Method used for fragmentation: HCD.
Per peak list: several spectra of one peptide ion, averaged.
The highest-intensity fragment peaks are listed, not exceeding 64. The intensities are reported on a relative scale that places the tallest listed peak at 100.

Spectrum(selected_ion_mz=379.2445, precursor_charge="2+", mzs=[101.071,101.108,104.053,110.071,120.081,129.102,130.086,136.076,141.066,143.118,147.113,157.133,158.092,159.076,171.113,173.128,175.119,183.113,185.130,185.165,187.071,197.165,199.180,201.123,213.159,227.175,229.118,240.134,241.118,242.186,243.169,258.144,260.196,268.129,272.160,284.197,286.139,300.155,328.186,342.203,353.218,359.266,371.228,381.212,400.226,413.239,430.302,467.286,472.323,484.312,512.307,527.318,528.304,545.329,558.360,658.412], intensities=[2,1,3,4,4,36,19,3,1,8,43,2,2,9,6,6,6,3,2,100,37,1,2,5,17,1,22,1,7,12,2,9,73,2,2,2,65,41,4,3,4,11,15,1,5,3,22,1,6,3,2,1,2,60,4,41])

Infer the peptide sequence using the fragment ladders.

Since the precursor at m/z 379.2445 has charge 2+, its neutral mass is 756.474 Da.

y ladder as read from the C-terminus, with water plus a proton (19.018) as the base:
y1 147.113: +128.095 = K
y2 260.196: +113.083 = L/I
y3 359.266: +99.070 = V
y4 430.302: +71.036 = A
y5 545.329: +115.027 = D
y6 658.412: +113.083 = L/I
Step from the final y ion to the whole peptide (MH+): 99.07 = V

For the b series, read from the N-terminus and start from a proton (1.007):
b2 213.159: +212.152 = a gap (could be L/I + V, in either order)
b3 328.186: +115.027 = D

The match is VLDAVLK (calculated mass 756.475 Da). The masses do not tell L from I, so that choice is not read from the ladders.

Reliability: almost certain, 99%
Peak assignments: 101.108 imm K, 129.102 y1-H2O, 130.086 y1-NH3, 143.118 internal-AV-CO, 147.113 y1, 159.076 internal-DA-CO, 171.113 internal-AV, 185.165 a2, 187.071 internal-DA, 201.123 internal-LD-CO, 213.159 b2, 229.118 internal-LD, 242.186 y2-H2O, 243.169 y2-NH3, 260.196 y2, 284.197 internal-AVL, 286.139 internal-DAV, 300.155 internal-LDA, 328.186 b3, 359.266 y3, 381.212 b4-H2O, 430.302 y4, 527.318 y5-H2O, 528.304 y5-NH3, 545.329 y5, 658.412 y6